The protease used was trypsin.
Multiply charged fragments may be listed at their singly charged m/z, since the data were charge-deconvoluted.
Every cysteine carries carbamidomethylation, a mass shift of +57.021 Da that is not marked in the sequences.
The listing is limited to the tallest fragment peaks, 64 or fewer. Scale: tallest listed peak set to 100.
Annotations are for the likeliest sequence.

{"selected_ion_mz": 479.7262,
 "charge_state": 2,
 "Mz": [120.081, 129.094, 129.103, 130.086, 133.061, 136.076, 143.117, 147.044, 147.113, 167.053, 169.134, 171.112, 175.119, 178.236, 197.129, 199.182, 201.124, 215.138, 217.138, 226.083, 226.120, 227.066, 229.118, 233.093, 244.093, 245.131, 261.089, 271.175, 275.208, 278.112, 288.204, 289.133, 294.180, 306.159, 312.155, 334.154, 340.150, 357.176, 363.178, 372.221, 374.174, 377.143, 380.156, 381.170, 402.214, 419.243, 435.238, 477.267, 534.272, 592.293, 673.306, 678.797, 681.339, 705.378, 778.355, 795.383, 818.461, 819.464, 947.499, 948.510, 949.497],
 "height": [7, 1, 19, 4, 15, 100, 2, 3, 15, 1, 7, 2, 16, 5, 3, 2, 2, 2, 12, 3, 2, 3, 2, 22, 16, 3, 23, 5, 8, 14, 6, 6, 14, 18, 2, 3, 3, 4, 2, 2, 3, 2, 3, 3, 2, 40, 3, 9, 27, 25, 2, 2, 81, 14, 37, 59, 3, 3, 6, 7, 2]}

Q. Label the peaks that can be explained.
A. 120.081 Imm-F, 136.076 Imm-Y, 175.119 y1, 217.138 internal MI-CO, 245.131 internal MI, 261.089 b2-NH3, 271.175 y2-NH3, 278.112 b2, 288.204 y2, 402.214 y3-NH3, 419.243 y3, 534.272 y4, 681.339 y5, 778.355 y6-NH3, 795.383 y6

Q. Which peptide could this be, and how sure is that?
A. YNFDMIR
P(correct): 0.99